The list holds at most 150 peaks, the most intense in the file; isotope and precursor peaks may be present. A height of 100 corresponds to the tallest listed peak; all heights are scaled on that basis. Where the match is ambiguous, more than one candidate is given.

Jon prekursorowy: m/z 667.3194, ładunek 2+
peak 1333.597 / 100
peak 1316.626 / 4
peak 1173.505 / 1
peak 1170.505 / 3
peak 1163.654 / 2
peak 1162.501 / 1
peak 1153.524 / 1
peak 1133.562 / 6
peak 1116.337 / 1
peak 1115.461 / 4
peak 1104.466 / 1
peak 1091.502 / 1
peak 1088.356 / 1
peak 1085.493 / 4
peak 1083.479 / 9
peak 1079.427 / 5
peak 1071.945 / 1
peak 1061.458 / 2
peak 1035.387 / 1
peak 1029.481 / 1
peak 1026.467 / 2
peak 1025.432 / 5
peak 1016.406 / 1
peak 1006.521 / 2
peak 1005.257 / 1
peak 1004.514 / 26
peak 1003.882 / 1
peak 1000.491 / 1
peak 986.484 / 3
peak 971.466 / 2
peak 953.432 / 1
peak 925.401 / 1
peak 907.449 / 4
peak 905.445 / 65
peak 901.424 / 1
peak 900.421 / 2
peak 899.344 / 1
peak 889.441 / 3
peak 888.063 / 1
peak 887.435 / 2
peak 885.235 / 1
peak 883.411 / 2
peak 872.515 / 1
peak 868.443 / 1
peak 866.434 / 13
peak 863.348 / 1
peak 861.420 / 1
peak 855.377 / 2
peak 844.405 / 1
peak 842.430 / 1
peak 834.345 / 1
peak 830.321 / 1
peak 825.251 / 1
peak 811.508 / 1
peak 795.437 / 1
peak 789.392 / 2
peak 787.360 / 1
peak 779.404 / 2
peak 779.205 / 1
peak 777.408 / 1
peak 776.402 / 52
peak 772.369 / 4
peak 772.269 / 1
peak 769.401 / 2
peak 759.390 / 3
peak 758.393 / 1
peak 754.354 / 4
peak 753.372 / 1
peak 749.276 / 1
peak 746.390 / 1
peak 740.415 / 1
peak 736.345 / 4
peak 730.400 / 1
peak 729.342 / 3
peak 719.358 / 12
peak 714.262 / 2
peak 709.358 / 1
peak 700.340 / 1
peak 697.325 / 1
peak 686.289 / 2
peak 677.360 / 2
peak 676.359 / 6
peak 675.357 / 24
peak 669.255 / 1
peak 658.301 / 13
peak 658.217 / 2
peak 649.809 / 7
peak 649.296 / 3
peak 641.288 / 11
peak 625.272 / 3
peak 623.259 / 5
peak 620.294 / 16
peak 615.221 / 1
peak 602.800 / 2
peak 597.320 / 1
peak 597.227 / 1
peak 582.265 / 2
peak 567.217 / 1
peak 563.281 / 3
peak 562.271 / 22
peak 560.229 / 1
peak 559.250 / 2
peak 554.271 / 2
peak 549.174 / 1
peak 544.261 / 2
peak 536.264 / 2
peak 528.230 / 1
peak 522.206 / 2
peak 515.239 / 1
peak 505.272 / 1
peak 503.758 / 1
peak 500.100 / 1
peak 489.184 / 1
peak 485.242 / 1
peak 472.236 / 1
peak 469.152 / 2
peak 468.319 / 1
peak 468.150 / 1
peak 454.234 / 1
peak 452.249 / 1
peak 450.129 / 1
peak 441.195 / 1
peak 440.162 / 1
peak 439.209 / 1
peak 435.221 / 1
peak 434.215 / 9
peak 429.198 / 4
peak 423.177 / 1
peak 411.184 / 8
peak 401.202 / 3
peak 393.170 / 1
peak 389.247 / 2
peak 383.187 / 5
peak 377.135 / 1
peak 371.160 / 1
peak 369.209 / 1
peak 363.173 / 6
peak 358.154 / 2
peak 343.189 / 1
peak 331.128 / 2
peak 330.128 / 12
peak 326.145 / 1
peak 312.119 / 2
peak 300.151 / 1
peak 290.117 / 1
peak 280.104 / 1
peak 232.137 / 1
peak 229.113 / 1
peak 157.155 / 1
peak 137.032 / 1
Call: EAEVETLQAGMR, 0.99
Theoretical neutral mass: 1332.6344 Da
Mass error: -7.6 ppm
Backbone bonds with an ion: 9 of 11
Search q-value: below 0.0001
Species: Periconia digitata
Neutral mass: 1332.624 Da
Ions assigned: 300.151: int. AEV, 312.119: b3-H2O+, 330.128: b3+, 331.128: b3+ isotope, 401.202: a4+, 411.184: b4-H2O+, 429.198: b4+, 434.215: y4+, 435.221: y4+ isotope, 472.236: int. ETLQ, 562.271: y5+, 602.800: y11++, 675.357: y6+, 676.359: y6+ isotope, 677.360: y6+ 2nd isotope, 754.354: b7-H2O+, 758.393: y7-H2O+, 772.369: b7+, 776.402: y7+, 777.408: y7+ isotope, 887.435: y8-H2O+, 900.421: b8+, 901.424: b8+ isotope, 905.445: y8+, 971.466: b9+, 1004.514: y9+, 1133.562: y10+

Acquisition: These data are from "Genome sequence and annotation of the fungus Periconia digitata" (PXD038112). The sample was prepared from Periconia digitata. Protease used: trypsin. Note that the instrument was timsTOF Pro.